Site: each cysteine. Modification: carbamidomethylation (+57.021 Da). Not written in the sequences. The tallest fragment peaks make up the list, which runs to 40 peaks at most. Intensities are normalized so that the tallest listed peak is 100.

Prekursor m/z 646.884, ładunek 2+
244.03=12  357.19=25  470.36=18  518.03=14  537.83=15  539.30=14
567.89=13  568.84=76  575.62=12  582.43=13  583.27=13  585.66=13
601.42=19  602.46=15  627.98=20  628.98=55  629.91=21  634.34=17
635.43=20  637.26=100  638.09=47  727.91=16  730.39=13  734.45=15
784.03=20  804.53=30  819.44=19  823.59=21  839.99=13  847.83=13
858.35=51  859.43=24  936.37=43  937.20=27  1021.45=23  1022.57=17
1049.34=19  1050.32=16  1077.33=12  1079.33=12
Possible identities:
1. GTLYGAFIILPK: confident
Modified residues: none; Calculated monoisotopic mass: 1291.7540 Da; Cleavages seen: 7 of 11; Precursor neutral mass: 1291.753 Da; Residues the ladder does not order: G1-T2, G5-A6, F7-I8, P11-K12
Annotation: 244.03 y_2+ or a_3+ | 357.19 y_3+ | 470.36 y_4+ | 567.89 y_10++ | 730.39 y_6+ | 858.35 y_8+ | 859.43 y_8+ isotope | 936.37 b_9+ | 937.20 b_9+ isotope | 1021.45 y_9+ | 1022.57 y_9+ isotope | 1049.34 b_10+ | 1050.32 b_10+ isotope

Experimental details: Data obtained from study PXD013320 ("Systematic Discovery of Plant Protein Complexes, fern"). This one is from Ceratopteris richardii. The sample: run type: fraction series; material: frond extract; extract: native extract, size exclusion chromatography. Proteins were cut into peptides with trypsin. Note that the instrument was Orbitrap Fusion. The fragment scans are low resolution (about ±0.5 m/z).